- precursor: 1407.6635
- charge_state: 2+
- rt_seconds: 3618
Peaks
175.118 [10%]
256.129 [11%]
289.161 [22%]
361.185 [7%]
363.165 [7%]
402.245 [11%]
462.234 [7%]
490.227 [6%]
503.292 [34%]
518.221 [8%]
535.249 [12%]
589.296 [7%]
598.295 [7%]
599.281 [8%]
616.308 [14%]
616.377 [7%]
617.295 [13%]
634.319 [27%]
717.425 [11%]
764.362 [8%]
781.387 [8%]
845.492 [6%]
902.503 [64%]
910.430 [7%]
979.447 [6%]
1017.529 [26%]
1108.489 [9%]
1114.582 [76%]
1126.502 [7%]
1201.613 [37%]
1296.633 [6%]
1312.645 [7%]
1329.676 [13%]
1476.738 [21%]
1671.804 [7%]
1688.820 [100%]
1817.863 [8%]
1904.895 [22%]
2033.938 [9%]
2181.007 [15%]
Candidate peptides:
1. ATTFNVFESQ(deam)PDFQSPN(deam)GQTITINR [confident, 99%]
Modifications: deamidation on Q10 and deamidation on N17 | Formula: C123H184N32O44 | Mass error: -0.7 ppm | Matched intensity: 95% | Bond coverage: 18 of 24 | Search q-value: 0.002 | Neutral mass: 2813.312 Da | Order not fixed by the main ion series: A1-N5, P11-D12, G18-Q19
Interpreted peaks:
  175.118 y1
  289.161 y2
  402.245 y3
  503.292 y4
  616.377 y5
  717.425 y6
  902.503 y8
  1017.529 y9
  1114.582 y10
  1201.613 y11
  1329.676 y12
  1476.738 y13
  1688.820 y15
  1817.863 y16
  1904.895 y17
  2033.938 y18
  2181.007 y19
  535.249 b5
  634.319 b6
  781.387 b7
  910.430 b8
  1126.502 b10
  1312.645 y12-NH3
  1671.804 y15-NH3
  256.129 b3-H2O
  518.221 b5-NH3
  616.308 b6-H2O
  617.295 b6-NH3
  764.362 b7-NH3
  979.447 b9-H2O
  1108.489 b10-H2O
  361.185 internal-FNV
  363.165 internal-TFN
  462.234 internal-TFNV
  490.227 internal-NVFE

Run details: Recorded for this sample: organism: Brassica napus; material: rapeseed protein isolate; extract: alkaline extraction, acid precipitation, soluble at pH 7.2, ultrafiltration 3 kDa. Proteins were digested with trypsin. Spectra were acquired by HCD fragmentation; the instrument was Orbitrap Exploris 480.